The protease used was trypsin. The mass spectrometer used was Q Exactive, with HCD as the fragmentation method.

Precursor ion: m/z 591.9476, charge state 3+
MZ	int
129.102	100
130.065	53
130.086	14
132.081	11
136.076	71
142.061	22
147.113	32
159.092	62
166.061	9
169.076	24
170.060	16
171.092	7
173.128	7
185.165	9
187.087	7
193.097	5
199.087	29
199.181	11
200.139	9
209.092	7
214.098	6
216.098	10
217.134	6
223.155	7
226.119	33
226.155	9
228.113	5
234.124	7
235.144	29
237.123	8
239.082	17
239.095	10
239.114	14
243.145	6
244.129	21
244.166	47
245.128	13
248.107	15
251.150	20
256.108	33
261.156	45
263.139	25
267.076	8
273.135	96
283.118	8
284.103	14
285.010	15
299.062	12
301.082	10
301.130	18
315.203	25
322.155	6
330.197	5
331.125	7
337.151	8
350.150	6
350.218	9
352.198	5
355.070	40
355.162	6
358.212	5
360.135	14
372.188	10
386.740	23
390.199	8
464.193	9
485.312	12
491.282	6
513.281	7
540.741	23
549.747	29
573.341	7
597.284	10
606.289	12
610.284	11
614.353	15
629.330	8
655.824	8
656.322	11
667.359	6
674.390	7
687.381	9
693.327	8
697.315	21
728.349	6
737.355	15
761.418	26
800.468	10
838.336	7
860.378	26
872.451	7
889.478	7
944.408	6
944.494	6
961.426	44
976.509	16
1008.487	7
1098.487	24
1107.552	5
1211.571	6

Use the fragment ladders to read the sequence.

Precursor m/z = 591.9476, charge = 3+, neutral mass = 1772.821 Da.

The y ions, taken from the C-terminus, build up from water plus a proton (19.018):
y1 147.113: +128.095 = K
y2 261.156: +114.043 = N
y3 390.199: +129.043 = E
y5 610.284: +220.085 = a gap consistent with G + Y
y6 697.315: +87.031 = S
y7 860.378: +163.063 = Y
y8 961.426: +101.048 = T
y9 1098.487: +137.061 = H
y10 1211.571: +113.084 = L/I
MH+ minus the last y ion: 562.26 = an open gap

With a proton (1.007) as the starting point, the b ladder from the N-terminus reads:
b2 301.130: +300.123 = a gap consistent with H + Y, or N + W
b3 464.193: +163.063 = Y

From b 464.193, y 1211.571 and the neutral mass: 99.07 = V

Putting the steps together: {300.123}YVLHTYS{220.085}ENK. This is not a full sequence. Mass does not tell L from I, so L stands for either.

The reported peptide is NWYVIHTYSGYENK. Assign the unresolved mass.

- NW: calculated 300.122, observed 300.123
- GY: calculated 220.085, observed 220.085
The whole peptide comes to 1772.816 Da, against 1772.821 measured.

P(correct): 99%
Ion assignments:
129.102,y1-H2O
273.135,a2
136.076,Imm-Y
159.092,Imm-W
261.156,y2
961.426,y8
147.113,y1
549.747,y9++
860.378,y7
1098.487,y9
540.741,y9-H2O++
697.315,y6
244.129,y2-NH3
301.130,b2
737.355,y12++
130.086,y1-NH3
284.103,b2-NH3
606.289,y10++
610.284,y5
656.322,y11++ isotope
597.284,y10-H2O++
372.188,y3-H2O
464.193,b3
350.218,int. VIH
390.199,y3
655.824,y11++
283.118,b2-H2O
513.281,int. YVIH
728.349,y12-H2O++
944.408,y8-NH3
243.145,y2-H2O
1211.571,y10
352.198,int. IHT